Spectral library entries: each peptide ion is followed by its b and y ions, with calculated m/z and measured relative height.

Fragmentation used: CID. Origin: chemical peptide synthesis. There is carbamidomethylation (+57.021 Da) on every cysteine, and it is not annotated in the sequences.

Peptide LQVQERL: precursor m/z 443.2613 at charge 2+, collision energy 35
242.1499 55 b2
288.2030 4 y2
341.2183 14 b3
377.7140 32 b6(2+)
386.7192 9 y6(2+)
417.2456 10 y3
469.2769 2 b4
545.3042 32 y4
598.3195 2 b5
644.3726 100 y5
754.4206 2 b6
772.4312 3 y6

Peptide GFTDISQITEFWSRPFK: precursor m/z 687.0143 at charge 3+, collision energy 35
205.0972 1 b2
306.1448 3 b3
391.2340 1 y3
484.2610 3 y7(2+)
534.2559 6 b5
547.3351 3 y4
599.3062 4 y9(2+)
655.8482 4 y10(2+)
719.8775 10 y11(2+)
763.3936 79 y12(2+)
820.4464 39 y6
834.9045 1 b14(2+)
877.4490 48 y14(2+)
927.9729 100 y15(2+)

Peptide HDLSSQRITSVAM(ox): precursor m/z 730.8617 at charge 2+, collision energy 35
237.0903 14 y2
253.0931 17 b2
336.1588 3 y3
366.1772 5 b3
397.2155 2 y7(2+)
412.7041 5 b7(2+)
423.1908 10 y4
453.2092 10 b4
461.2448 4 y8(2+)
469.2462 7 b8(2+)
504.7608 3 y9(2+)
519.7700 10 b9(2+)
524.2385 11 y5
540.2413 8 b5
548.2768 4 y10(2+)
563.2860 22 b10(2+)
604.8188 20 y11(2+)
612.8202 53 b11(2+)
637.3225 16 y6
648.3387 100 b12(2+)
662.3323 30 y12(2+)
668.2998 14 b6
793.4236 5 y7
824.4009 10 b7
921.4822 4 y8
937.4850 24 b8
1008.5143 14 y9
1038.5327 25 b9
1095.5463 27 y10
1125.5647 7 b10
1208.6304 41 y11
1224.6332 37 b11
1295.6703 12 b12
1323.6573 9 y12

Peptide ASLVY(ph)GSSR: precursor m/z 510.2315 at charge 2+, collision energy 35
175.1190 2 y1
262.1510 5 y2
272.1605 13 b3
325.1207 1 y5(2+)
349.1830 2 y3
371.2289 21 b4
374.6549 17 y6(2+)
406.2045 31 y4
431.1969 100 y7(2+)
474.7130 9 y8(2+)
614.2585 20 b5
649.2341 90 y5
671.2800 1 b6
748.3026 50 y6
758.3121 3 b7
845.3441 2 b8
861.3866 7 y7

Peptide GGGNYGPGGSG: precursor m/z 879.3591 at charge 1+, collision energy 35
374.1670 94 y5
431.1885 100 y6
506.1994 4 b6
594.2518 50 y7
603.2521 23 b7
660.2736 38 b8
708.2947 67 y8
717.2951 46 b9
765.3162 98 y9
804.3271 85 b10
822.3376 6 y10

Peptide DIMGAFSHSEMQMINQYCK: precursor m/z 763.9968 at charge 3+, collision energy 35
229.1183 1 b2
307.1435 8 y2
356.6578 2 y5(2+)
360.1588 3 b3
413.1998 4 y6(2+)
417.1802 1 b4
470.2068 20 y3
478.7201 5 y7(2+)
488.2173 6 b5
538.2293 4 b10(2+)
542.7493 6 y8(2+)
598.2654 12 y4
603.7495 12 b11(2+)
608.2696 6 y9(2+)
635.2858 3 b6
667.7788 70 b12(2+)
672.7909 2 y10(2+)
712.3083 86 y5
716.3069 4 y11(2+)
722.3178 2 b7
733.2991 100 b13(2+)
784.8364 1 y12(2+)
789.8411 40 b14(2+)
825.3923 45 y6
828.3524 7 y13(2+)
846.8625 14 b15(2+)
859.3767 2 b8
901.8866 18 y14(2+)
910.8918 27 b16(2+)
937.4052 4 y15(2+)
946.4088 1 b9
956.4329 22 y7
965.9159 34 y16(2+)
992.4235 30 b17(2+)
1031.4362 51 y17(2+)
1072.4388 77 b18(2+)
1075.4513 15 b10
1084.4915 8 y8
1087.9781 1 y18(2+)
1206.4918 8 b11
1215.5319 2 y9
1334.5504 10 b12
1465.5908 6 b13
1578.6749 2 b14

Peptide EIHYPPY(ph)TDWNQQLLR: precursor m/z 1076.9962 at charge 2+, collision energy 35
380.1928 6 b3
401.2871 1 y3
529.3456 2 y4
543.2562 12 b4
657.4042 2 y5
757.3454 2 y11(2+)
771.4471 3 y6
805.8718 16 y12(2+)
876.8563 2 b13(2+)
887.4034 13 y13(2+)
955.9329 11 y14(2+)
957.5265 18 y7
1012.4749 7 y15(2+)
1173.6011 4 y9
1196.4659 2 b9
1513.6835 8 y11
1610.7363 100 y12
1773.7996 6 y13
1978.8735 1 b15